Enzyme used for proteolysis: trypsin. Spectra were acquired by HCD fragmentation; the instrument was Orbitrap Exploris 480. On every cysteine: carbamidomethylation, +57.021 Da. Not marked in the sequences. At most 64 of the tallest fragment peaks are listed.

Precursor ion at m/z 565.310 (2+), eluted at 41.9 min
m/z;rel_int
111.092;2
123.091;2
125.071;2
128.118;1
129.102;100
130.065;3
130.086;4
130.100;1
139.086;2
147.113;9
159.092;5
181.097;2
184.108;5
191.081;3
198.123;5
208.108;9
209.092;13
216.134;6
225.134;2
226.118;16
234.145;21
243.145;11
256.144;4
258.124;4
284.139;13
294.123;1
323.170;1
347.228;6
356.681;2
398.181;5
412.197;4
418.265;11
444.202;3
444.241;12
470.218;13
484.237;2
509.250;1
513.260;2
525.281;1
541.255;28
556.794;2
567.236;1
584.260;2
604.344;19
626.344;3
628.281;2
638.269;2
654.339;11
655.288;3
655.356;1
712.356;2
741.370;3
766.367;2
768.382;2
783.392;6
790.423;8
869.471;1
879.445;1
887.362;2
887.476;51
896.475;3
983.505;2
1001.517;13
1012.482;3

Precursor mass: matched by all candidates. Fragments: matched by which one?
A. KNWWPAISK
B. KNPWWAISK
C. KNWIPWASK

Option B. Compare the matched b and y ions: 13 for A, 15 for B and 8 for C.

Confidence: 99%
Marked peaks: 129.102: y1-H2O, 130.086: y1-NH3, 147.113: y1, 159.092: imm(W), 216.134: y2-H2O, 225.134: b2-H2O, 226.118: b2-NH3, 234.145: y2, 243.145: b2, 256.144: PW-CO internal, 258.124: WA internal, 284.139: PW internal, 323.170: b3-NH3, 347.228: y3, 356.681: b5(2+), 398.181: NPW internal, 418.265: y4, 444.202: WWA internal, 444.241: y7(2+), 470.218: PWW internal, 509.250: b4-NH3, 541.255: PWWA internal, 556.794: prec-NH3(2+), 584.260: NPWW internal, 604.344: y5, 654.339: PWWAI internal, 712.356: b5, 741.370: PWWAIS internal, 766.367: b6-NH3, 783.392: b6, 790.423: y6, 869.471: y7-H2O, 879.445: b7-NH3, 887.476: y7, 896.475: b7, 983.505: b8, 1001.517: y8